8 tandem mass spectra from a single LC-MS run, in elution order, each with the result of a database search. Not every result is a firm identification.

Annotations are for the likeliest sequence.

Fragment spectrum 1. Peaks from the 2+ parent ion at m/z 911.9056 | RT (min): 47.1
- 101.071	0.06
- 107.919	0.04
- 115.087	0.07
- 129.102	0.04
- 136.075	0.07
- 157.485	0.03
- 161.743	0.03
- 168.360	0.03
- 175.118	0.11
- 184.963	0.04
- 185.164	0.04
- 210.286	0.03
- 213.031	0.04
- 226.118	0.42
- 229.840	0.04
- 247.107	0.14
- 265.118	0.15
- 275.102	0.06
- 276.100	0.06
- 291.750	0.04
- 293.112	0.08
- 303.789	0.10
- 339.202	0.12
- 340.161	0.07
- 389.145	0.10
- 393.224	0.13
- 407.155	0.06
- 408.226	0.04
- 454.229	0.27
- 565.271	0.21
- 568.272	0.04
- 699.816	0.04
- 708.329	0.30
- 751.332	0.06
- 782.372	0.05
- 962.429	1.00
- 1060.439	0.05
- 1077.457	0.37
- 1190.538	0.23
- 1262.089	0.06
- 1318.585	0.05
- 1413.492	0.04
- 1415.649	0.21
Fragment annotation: 962.429 is y9, 226.118 is internal-PQ, 1077.457 is y10, 708.329 is y13++, 454.229 is internal-PQLD, 1190.538 is y11, 565.271 is y5, 1415.649 is y13, 265.118 is a2, 393.224 is y3, 339.202 is internal-PQL, 175.118 is y1, 389.145 is b3-H2O, 293.112 is b2, 136.075 is imm(Y), 340.161 is internal-NPQ, 751.332 is y7, 101.071 is imm(Q), 407.155 is b3, 275.102 is b2-H2O, 699.816 is y13-NH3++
First choice: EYNPQLDPNADGDAFR as its M+1 isotope
Confidence: very strong, 99%
Could also be: none in contention
Calculated monoisotopic mass: 1820.7966 Da
Explained intensity: 79%
Residues whose order the peaks leave open: E1-Y2, P4-Q5, P8-N9, A10-D11, G12-D13, A14-F15

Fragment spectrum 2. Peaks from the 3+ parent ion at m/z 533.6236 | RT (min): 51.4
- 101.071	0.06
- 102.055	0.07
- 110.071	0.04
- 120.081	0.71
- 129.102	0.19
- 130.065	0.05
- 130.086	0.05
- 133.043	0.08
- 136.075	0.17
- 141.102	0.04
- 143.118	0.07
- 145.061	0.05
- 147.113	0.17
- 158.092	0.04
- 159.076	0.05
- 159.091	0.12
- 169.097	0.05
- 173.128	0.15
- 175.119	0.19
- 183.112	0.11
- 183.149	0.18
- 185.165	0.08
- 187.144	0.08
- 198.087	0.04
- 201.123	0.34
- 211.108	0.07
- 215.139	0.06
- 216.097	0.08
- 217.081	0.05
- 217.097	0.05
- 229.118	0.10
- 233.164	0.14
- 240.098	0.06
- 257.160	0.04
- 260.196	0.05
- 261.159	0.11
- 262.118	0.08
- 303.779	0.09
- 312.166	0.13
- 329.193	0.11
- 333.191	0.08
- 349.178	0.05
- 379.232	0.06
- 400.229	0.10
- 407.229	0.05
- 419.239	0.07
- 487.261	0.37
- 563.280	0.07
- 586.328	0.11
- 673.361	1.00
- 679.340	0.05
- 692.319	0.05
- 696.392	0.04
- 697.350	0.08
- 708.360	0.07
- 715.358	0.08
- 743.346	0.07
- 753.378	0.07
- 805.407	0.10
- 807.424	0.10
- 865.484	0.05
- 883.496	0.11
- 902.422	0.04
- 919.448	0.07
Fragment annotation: 673.361 is y7, 487.261 is y5, 201.123 is a2, 175.119 is y1, 312.166 is y3-NH3, 586.328 is y6, 883.496 is y9, 329.193 is y3, 229.118 is b2, 400.229 is y4, 715.358 is b7, 216.097 is internal-TN, 697.350 is b7-H2O, 187.144 is internal-TL-CO, 211.108 is b2-H2O, 102.055 is a1, 215.139 is internal-TL, 169.097 is internal-AP, 159.076 is internal-GT, 865.484 is y9-H2O, 141.102 is internal-AP-CO, 158.092 is y1-NH3, 198.087 is internal-TN-H2O
First choice: EVTLGTNPISVSAPGR as its M+1 isotope
Confidence: very strong, 99%
Could also be: none in contention
Calculated monoisotopic mass: 1596.8471 Da
Explained intensity: 46%
Residues whose order the peaks leave open: E1-V2, T3-N7, P8-I9, P14-G15

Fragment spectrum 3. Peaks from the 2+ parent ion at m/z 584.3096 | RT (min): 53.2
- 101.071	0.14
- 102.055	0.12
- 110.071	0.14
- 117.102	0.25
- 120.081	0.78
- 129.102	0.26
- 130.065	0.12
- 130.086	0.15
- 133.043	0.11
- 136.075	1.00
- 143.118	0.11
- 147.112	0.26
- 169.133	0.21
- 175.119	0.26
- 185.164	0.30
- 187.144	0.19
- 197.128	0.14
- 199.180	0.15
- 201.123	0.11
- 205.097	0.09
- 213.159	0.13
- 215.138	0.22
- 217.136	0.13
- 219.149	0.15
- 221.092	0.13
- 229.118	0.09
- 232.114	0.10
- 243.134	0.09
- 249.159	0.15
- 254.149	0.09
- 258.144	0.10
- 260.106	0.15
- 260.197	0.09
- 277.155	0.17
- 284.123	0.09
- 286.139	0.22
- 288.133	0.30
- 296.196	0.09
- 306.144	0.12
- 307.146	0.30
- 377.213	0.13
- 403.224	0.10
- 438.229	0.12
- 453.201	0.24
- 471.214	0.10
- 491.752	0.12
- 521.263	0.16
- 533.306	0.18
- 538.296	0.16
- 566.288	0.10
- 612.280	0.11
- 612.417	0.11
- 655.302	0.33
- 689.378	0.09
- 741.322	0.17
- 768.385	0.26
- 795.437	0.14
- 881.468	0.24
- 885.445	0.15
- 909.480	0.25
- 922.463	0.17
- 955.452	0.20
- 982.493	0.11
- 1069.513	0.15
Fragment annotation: 136.075 is imm(Y), 655.302 is y5, 768.385 is y6, 175.119 is y1, 881.468 is y7, 286.139 is b3, 377.213 is y3, 258.144 is a3
First choice: DGILLYDTTR as its M+1 isotope
Confidence: very strong, 99%
Could also be: none in contention
Calculated monoisotopic mass: 1165.5979 Da
Explained intensity: 22%
Residues whose order the peaks leave open: D1-I3, Y6-D7

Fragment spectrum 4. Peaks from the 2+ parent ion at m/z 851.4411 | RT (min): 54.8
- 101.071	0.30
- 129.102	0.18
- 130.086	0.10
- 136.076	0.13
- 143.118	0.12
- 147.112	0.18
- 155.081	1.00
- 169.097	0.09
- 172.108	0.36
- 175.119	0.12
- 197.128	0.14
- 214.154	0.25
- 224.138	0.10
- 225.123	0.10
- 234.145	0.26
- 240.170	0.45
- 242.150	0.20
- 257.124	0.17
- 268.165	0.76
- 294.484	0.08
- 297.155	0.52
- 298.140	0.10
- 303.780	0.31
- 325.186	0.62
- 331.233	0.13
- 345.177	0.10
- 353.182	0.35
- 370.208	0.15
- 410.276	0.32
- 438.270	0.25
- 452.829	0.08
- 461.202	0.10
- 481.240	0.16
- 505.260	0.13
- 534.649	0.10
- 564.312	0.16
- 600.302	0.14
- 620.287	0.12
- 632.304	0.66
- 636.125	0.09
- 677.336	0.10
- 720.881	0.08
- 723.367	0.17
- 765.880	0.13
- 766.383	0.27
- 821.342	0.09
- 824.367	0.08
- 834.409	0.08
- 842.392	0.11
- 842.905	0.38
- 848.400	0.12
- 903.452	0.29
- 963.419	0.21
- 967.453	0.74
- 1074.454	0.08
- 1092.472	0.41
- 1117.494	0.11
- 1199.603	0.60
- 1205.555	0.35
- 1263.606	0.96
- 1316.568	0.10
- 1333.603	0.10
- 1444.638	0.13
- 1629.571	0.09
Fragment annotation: 1263.606 is y12, 268.165 is b3, 967.453 is y9, 632.304 is y12++, 325.186 is b4, 1199.603 is y12-CH4SO, 297.155 is internal-PAQ, 240.170 is a3, 410.276 is a5, 101.071 is imm(Q), 903.452 is y9-CH4SO, 766.383 is y15++ iso1, 438.270 is b5, 129.102 is y1-H2O, 147.112 is y1, 723.367 is y7, 564.312 is internal-PGIPAQ, 600.302 is y12-CH4SO++, 331.233 is y3, 136.076 is imm(Y), 765.880 is y15++, 143.118 is a2, 130.086 is y1-NH3
First choice: GIPGIPAQPM[Oxidation]GYGDAIK as its M+1 isotope
Confidence: moderate, 70%
Could also be: GIPGIPAQP[Oxidation]MGYGDAIK as its M+1 isotope [very weak, 25%]
These differ only in where the modification sits.

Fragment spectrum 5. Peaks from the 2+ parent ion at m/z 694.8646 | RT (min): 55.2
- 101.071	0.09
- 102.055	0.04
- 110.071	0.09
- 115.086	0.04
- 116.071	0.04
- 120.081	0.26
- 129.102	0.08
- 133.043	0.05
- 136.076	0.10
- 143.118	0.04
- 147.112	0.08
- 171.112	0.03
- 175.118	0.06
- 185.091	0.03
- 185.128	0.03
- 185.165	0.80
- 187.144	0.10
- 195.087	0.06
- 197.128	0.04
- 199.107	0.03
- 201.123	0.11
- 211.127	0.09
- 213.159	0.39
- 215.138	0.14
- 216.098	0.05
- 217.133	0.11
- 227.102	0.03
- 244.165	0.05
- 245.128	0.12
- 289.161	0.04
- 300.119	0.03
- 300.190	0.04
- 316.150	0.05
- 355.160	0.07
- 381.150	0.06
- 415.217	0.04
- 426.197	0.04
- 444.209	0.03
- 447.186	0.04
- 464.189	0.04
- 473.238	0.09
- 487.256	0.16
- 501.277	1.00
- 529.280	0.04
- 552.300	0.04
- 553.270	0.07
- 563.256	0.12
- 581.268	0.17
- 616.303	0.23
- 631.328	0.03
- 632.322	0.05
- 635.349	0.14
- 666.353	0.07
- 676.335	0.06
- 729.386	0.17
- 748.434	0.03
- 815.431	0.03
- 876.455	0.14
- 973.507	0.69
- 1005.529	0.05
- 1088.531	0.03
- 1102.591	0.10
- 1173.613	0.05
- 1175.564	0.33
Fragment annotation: 501.277 is y5, 185.165 is a2, 973.507 is y9, 213.159 is b2, 1175.564 is y11, 120.081 is imm(F), 616.303 is y6, 729.386 is y7, 487.256 is y9++, 876.455 is y8, 245.128 is internal-PF, 201.123 is internal-IS, 217.133 is internal-PF-CO, 473.238 is internal-DPFI, 175.118 is y1, 316.150 is internal-ISD, 447.186 is internal-SDPF, 300.190 is b3, 415.217 is b4, 1088.531 is y10, 185.091 is internal-PS, 300.119 is internal-SDP
First choice: VISDPFIDPSAAR as its M+1 isotope
Confidence: very strong, 99%
Could also be: none in contention
Calculated monoisotopic mass: 1386.7143 Da
Explained intensity: 65%
Residues whose order the peaks leave open: V1-I2, P9-A12

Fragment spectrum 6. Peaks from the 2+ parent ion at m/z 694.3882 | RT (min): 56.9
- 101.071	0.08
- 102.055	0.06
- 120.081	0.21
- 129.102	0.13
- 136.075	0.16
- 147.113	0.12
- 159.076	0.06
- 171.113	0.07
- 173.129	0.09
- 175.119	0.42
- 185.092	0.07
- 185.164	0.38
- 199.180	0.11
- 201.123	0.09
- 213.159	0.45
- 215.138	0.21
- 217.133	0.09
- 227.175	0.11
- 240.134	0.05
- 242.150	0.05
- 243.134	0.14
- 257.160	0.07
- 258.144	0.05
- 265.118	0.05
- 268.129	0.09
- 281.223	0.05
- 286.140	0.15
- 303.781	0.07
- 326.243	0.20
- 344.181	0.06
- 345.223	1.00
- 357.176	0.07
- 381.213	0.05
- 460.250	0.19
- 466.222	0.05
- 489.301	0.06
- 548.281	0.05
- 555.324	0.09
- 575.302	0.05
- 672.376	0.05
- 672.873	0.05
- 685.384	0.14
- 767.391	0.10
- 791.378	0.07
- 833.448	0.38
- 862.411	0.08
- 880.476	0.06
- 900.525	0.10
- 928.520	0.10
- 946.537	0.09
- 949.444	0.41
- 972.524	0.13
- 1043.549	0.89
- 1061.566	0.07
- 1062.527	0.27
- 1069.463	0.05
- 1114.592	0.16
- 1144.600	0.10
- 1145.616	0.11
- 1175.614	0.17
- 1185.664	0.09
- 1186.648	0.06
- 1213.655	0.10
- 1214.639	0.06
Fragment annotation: nothing assigned
First choice: unassigned

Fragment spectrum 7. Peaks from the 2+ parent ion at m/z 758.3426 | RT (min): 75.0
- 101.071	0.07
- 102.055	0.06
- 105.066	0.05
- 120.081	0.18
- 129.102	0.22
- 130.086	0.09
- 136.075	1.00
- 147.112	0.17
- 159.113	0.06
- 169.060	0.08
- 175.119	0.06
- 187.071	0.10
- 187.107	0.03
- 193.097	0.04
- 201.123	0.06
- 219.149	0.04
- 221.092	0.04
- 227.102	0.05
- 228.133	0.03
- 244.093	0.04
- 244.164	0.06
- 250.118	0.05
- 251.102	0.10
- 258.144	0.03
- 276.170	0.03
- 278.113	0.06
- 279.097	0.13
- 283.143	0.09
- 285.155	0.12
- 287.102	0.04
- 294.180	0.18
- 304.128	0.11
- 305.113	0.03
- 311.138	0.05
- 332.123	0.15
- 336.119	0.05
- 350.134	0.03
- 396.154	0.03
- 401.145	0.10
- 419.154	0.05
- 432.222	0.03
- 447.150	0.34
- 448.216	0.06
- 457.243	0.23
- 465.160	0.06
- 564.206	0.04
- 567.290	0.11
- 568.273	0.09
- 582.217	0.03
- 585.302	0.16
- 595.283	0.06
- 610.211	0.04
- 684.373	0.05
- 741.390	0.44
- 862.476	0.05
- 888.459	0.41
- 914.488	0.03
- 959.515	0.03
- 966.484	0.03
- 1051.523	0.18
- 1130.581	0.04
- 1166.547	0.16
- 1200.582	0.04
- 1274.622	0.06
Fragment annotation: 136.075 is imm(Y), 741.390 is y6, 888.459 is y7, 447.150 is b4-H2O, 457.243 is y3, 129.102 is y1-H2O, 294.180 is y2, 1051.523 is y8, 120.081 is imm(F), 147.112 is y1, 585.302 is y4, 1166.547 is y9, 332.123 is b3-H2O, 279.097 is internal-YD, 285.155 is internal-GVQ, 567.290 is y4-H2O, 187.071 is b2, 251.102 is internal-YD-CO, 283.143 is internal-YF-CO, 568.273 is y4-NH3, 130.086 is y1-NH3, 169.060 is b2-H2O, 101.071 is imm(Q), 465.160 is b4, 102.055 is a1, 448.216 is internal-GVQY, 336.119 is internal-GYD, 684.373 is y5, 311.138 is internal-YF, 610.211 is b5-H2O, 193.097 is internal-GY-CO, 221.092 is internal-GY, 228.133 is internal-VQ, 432.222 is internal-FGVQ, 350.134 is b3, 276.170 is y2-H2O
First choice: Q[Deamidated]GYDYFGVQYFK
Confidence: very strong, 99%
Could also be: none in contention
Calculated monoisotopic mass: 1514.6718 Da
Explained intensity: 80%
Residues whose order the peaks leave open: Q1-G2

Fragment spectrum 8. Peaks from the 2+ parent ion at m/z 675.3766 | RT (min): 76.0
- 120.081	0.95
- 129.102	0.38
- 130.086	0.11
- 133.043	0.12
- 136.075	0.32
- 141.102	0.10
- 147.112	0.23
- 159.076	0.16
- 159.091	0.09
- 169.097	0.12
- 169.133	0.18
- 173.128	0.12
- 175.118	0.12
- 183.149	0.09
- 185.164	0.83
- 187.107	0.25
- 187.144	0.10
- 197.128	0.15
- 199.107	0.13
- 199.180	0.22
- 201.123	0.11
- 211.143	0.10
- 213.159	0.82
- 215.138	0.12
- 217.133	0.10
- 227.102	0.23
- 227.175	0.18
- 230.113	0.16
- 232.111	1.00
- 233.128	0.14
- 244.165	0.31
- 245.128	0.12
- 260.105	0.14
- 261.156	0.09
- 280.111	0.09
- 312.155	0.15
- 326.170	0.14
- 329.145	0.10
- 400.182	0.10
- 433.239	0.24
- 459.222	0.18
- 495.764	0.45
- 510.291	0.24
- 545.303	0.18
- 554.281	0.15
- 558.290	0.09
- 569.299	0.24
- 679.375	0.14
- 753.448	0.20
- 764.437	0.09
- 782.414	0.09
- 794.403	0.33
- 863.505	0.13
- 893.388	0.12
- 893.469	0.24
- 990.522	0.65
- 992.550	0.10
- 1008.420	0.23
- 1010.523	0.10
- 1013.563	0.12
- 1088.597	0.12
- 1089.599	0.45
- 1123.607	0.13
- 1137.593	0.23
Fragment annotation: 120.081 is imm(F), 185.164 is a2, 213.159 is b2, 990.522 is y9, 1089.599 is b10, 495.764 is y9++, 129.102 is y1-H2O, 794.403 is y7, 893.469 is y8, 569.299 is y10++, 433.239 is y4, 1137.593 is y10, 147.112 is y1, 169.133 is internal-PV-CO, 459.222 is internal-FPVD, 312.155 is internal-PVD, 197.128 is internal-PV, 679.375 is y6, 173.128 is internal-VT-CO, 245.128 is internal-FP, 130.086 is y1-NH3, 201.123 is internal-VT, 217.133 is internal-FP-CO, 558.290 is internal-PVDFV, 261.156 is y2
First choice: LVFPVDFVTANK
Confidence: very strong, 99%
Could also be: none in contention
Calculated monoisotopic mass: 1348.7391 Da
Explained intensity: 53%
Termini: one end was not made by the enzyme
Residues whose order the peaks leave open: L1-V2, F7-V8, T9-A10

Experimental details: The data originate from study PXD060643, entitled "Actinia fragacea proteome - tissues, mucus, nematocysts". Material from Actinia fragacea was analysed. Sample conditions: material: nematocysts; extract: SDT buffer protein extract, trypsin digest. The digesting enzyme was trypsin. Instrument: Q Exactive HF.